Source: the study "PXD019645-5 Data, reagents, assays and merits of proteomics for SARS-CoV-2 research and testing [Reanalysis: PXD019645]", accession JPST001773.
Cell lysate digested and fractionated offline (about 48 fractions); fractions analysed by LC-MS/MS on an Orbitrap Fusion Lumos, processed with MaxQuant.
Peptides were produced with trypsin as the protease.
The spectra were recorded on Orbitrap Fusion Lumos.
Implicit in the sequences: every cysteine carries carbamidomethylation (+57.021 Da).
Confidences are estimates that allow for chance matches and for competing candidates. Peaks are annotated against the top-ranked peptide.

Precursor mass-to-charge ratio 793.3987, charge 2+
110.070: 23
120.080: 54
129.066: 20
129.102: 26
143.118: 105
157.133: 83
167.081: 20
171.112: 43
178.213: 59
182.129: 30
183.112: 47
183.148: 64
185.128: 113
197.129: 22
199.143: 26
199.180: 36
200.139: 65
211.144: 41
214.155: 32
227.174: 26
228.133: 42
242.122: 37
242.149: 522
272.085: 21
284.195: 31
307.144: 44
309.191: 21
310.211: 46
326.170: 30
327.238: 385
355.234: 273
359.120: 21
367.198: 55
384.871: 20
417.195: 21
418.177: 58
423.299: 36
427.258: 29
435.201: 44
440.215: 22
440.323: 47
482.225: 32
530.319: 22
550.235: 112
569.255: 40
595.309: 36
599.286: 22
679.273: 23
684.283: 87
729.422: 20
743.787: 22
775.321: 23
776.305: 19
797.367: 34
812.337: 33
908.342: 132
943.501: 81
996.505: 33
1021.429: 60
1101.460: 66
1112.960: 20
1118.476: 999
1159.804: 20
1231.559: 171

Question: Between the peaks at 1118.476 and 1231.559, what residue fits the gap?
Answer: The peaks are 113.083 apart, matching leucine or isoleucine (L/I) with residue mass 113.084.

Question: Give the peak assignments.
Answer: 307.144 is y2; 435.201 is y3; 550.235 is y4; 679.273 is y5; 908.342 is y7; 1021.429 is y8; 1118.476 is y9; 1231.559 is y10; 185.128 is b2; 242.149 is b3; 355.234 is b4; 129.102 is y1-H2O; 418.177 is y3-NH3; 1101.460 is y9-NH3; 157.133 is a2; 214.155 is a3; 327.238 is a4; 129.066 is AG internal; 143.118 is GI-CO internal; 171.112 is GI internal; 183.148 is LP-CO internal; 199.180 is IL-CO internal; 211.144 is LP internal; 227.174 is IL internal; 284.195 is GIL internal; 326.170 is PLD internal; 359.120 is DNE internal; 440.215 is PLDN internal; 569.255 is PLDNE internal; 684.283 is PLDNED internal

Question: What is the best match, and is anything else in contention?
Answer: IAGILPLDNEDQCK (prob. 99%)

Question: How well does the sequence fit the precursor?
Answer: That is an error of +0.7 ppm, since the calculated m/z is 793.3982.

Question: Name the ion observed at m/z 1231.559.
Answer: The peak at m/z 1231.559 belongs to y10, i.e. the last 10 residues (LPLDNEDQCK), charge 1+.

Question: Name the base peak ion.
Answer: m/z 1118.476 corresponds to y9, i.e. the last 9 residues (PLDNEDQCK), charge 1+.